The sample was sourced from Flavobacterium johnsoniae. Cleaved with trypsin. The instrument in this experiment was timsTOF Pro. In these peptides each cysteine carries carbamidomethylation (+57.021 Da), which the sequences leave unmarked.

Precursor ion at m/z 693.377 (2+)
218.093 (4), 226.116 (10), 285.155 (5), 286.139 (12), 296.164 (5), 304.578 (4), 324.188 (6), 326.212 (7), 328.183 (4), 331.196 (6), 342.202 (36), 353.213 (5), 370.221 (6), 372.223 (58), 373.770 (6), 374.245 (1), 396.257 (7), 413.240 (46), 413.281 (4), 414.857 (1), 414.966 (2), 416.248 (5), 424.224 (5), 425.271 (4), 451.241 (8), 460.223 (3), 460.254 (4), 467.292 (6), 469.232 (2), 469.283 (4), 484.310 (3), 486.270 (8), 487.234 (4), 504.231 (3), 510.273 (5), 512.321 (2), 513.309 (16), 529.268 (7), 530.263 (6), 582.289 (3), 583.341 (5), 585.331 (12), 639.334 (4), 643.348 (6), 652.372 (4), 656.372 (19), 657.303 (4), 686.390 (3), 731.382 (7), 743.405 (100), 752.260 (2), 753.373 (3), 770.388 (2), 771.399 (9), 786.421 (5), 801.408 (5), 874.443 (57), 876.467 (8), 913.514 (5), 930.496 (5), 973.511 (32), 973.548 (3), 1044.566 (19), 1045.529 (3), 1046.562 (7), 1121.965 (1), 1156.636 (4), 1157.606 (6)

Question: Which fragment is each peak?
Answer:
372.223 y3
486.270 y4
585.331 y5
656.372 y6
743.405 y7
874.443 y8
973.511 y9
342.202 b3
413.240 b4
643.348 b6
324.188 b3-H2O
226.116 int. PQ
285.155 int. AVN

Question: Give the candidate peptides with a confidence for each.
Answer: DLLAVMSAVNPQK
Confidence: 99%
Next best: none